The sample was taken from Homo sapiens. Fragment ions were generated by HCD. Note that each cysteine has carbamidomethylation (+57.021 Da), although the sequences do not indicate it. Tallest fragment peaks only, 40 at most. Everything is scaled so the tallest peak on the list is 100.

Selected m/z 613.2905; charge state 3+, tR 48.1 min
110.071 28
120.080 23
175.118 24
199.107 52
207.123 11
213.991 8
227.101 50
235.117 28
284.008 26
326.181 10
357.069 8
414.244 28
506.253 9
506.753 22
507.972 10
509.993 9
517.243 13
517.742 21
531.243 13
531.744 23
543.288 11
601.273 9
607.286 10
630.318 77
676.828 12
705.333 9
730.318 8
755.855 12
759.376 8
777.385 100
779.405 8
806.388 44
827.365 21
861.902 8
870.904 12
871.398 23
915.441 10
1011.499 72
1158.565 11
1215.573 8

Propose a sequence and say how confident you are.
PETTGHGFPHFSEAPAR
Posterior probability: 99%

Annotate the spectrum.
* 110.071 = immonium H
* 120.080 = immonium F
* 175.118 = y1
* 199.107 = a2
* 207.123 = int. PH-CO
* 227.101 = b2
* 235.117 = int. PH
* 326.181 = y3-NH3
* 414.244 = y4
* 506.253 = y9^2
* 531.243 = b10^2
* 543.288 = y5
* 607.286 = prec-H2O^3
* 630.318 = y6
* 676.828 = y12^2
* 705.333 = y13^2
* 755.855 = y14^2
* 759.376 = y7-H2O
* 777.385 = y7
* 806.388 = y15^2
* 827.365 = b8
* 861.902 = y16-H2O^2
* 870.904 = y16^2
* 871.398 = y16^2 M+1
* 1011.499 = y9
* 1158.565 = y10
* 1215.573 = y11